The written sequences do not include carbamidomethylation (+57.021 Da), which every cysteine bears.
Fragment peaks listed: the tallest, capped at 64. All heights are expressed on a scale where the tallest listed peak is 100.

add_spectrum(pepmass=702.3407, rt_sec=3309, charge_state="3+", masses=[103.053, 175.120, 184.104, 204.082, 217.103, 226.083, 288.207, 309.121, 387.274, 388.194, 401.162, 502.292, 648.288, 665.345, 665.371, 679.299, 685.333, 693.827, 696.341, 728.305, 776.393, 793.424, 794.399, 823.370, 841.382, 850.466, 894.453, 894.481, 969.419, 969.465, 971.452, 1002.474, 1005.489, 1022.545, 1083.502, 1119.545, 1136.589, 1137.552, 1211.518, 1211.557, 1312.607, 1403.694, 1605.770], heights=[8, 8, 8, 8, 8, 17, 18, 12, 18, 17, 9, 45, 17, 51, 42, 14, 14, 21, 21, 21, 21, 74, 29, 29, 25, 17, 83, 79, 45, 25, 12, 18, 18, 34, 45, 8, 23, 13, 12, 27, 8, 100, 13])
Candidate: LAM[Oxidation]DHGSIQNQTQYDVLR 0.99
Molecular formula: C88H141N27O31S; Error: -0.2 ppm; Explained intensity: 53%; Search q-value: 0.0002; From protein: Band 3 anion transport protein (D915_000149, A0A4E0S3J3)
Fragment matches:
* 175.120 = y1
* 288.207 = y2
* 387.274 = y3
* 502.292 = y4
* 648.288 = b12-NH3^2
* 665.371 = y5
* 696.341 = parent-H2O^3
* 728.305 = b7
* 776.393 = y6-NH3
* 793.424 = y6
* 823.370 = b8-H2O
* 841.382 = b8
* 894.481 = y7
* 969.465 = b9
* 1005.489 = y8-NH3
* 1022.545 = y8
* 1083.502 = b10
* 1119.545 = y9-NH3
* 1136.589 = y9
* 1211.557 = b11
* 1312.607 = b12

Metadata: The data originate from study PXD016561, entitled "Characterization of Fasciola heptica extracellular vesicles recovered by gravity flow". Species of origin: Fasciola hepatica. Recorded for this sample: material: extracellular vesicles from excretory-secretory products; time: adult stage, 5 h culture; extract: gravity flow dialysis isolation. The peptides result from digestion with trypsin.